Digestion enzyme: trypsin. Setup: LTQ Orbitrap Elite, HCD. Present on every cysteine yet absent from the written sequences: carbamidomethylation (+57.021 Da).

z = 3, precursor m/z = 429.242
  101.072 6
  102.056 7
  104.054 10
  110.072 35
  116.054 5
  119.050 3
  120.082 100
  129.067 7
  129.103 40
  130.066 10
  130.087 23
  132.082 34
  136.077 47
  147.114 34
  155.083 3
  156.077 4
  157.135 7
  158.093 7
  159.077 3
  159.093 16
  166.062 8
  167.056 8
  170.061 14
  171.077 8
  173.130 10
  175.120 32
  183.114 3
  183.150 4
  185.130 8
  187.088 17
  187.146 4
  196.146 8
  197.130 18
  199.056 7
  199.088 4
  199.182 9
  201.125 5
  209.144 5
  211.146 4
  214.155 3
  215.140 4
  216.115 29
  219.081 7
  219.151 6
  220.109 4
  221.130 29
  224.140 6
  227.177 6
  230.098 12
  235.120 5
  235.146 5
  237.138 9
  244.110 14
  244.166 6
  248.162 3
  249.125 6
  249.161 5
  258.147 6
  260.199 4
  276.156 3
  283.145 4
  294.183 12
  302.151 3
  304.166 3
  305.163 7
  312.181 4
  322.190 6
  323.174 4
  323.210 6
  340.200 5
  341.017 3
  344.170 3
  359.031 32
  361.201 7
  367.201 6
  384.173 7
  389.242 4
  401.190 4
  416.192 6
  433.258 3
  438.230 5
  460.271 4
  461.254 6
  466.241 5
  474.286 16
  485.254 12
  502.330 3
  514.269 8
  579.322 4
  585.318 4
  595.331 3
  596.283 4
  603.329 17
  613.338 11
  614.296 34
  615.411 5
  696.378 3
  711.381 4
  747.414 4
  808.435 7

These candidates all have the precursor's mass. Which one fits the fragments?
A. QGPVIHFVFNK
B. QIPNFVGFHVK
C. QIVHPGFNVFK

C. Counting the matched b and y ions gives 3 for A, 2 for B and 6 for C.

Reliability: 99%
Fragment matches: [(147.114, "y1+"), (294.183, "y2+"), (197.130, "y3++"), (711.381, "y6+"), (808.435, "y7+"), (579.322, "y10++"), (129.103, "y1-H2O+"), (130.087, "y1-NH3+"), (514.269, "y9-NH3++"), (224.140, "b2-H2O+"), (323.210, "b3-H2O+"), (460.271, "b4-H2O+"), (461.254, "b4-NH3+"), (438.230, "b8-H2O++"), (101.072, "a1+"), (214.155, "a2+"), (302.151, "internal PGF"), (416.192, "internal PGFN"), (110.072, "immonium H"), (120.082, "immonium F")]